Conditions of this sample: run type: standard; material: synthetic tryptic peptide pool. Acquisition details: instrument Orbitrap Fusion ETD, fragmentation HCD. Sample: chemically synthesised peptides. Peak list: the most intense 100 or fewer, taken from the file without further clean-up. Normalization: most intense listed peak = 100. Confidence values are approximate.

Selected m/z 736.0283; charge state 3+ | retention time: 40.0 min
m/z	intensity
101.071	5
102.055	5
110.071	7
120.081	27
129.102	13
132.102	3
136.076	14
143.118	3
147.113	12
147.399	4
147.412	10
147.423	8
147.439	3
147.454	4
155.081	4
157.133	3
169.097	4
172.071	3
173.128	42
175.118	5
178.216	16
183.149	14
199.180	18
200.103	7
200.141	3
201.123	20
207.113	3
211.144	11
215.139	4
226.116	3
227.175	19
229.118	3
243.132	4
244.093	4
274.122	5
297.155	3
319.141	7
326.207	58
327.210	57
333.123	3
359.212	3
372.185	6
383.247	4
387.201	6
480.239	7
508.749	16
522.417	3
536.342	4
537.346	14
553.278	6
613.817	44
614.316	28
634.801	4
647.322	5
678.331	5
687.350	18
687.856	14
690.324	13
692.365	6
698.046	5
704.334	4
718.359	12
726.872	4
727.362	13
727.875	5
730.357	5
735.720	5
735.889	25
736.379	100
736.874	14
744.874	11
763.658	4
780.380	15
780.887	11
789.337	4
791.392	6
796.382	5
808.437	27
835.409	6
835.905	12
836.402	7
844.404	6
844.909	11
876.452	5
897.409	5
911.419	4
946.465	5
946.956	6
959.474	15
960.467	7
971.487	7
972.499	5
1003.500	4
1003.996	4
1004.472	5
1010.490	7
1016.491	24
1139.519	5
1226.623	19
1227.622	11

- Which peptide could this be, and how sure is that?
  VNGTFQADFPLGPATHGGTYR
Assignment confidence: almost certain

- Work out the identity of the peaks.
  175.118 y1, 553.278 y5, 690.324 y6, 791.392 y7, 959.474 y9, 480.239 y9(2+), 1016.491 y10, 508.749 y10(2+), 1226.623 y12, 613.817 y12(2+), 687.350 y13(2+), 744.874 y14(2+), 780.380 y15(2+), 844.404 y16(2+), 372.185 b4, 647.322 b6, 718.359 b7, 387.201 y7-H2O(2+), 678.331 y13-H2O(2+), 835.409 y16-H2O(2+), 835.905 y16-NH3(2+), 730.357 precursor-NH3(3+), 226.116 GPA internal, 101.071 imm Q, 110.071 imm H, 120.081 imm F, 136.076 imm Y, 614.316 y12(2+)+i, 687.856 y13(2+)+i, 780.887 y15(2+)+i, 836.402 y16-NH3(2+)+i, 844.909 y16(2+)+i, 960.467 y9+i, 1227.622 y12+i

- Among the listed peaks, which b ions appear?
  b4, b6 and b7.

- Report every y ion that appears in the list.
  y1, y5, y6, y7, y9, y10, y12, y13, y14, y15 and y16.